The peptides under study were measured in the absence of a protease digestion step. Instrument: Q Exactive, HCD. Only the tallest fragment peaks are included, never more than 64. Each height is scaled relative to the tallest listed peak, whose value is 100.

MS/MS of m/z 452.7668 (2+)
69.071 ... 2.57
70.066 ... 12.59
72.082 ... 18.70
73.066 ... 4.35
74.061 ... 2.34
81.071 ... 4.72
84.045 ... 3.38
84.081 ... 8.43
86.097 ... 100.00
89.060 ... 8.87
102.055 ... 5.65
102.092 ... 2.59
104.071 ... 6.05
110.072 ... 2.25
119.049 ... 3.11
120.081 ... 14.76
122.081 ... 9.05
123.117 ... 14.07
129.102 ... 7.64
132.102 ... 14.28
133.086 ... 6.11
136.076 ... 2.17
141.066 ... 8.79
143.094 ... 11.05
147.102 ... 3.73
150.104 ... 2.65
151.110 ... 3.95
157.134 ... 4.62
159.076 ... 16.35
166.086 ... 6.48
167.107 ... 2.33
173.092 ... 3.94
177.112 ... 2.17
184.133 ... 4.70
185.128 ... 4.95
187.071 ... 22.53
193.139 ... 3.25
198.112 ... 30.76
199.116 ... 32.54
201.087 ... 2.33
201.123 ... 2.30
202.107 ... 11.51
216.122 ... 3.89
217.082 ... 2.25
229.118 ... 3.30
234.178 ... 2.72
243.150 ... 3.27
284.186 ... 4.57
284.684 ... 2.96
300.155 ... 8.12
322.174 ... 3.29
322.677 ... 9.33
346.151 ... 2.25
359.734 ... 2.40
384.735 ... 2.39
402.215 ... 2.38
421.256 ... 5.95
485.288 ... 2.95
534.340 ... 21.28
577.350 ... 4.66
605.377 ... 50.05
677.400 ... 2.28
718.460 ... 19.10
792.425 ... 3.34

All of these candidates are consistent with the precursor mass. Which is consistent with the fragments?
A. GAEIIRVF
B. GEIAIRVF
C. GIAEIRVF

GEIAIRVF, option B.

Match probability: 0.99
Fragment ions:
72.082  immonium V
84.045  immonium E-18
86.097  immonium L/I
102.055  immonium E
120.081  immonium F
157.134  internal IA-28
159.076  a2
166.086  y1
185.128  internal IA
187.071  b2
300.155  b3
359.734  y6^2
421.256  y3
534.340  y4
605.377  y5
718.460  y6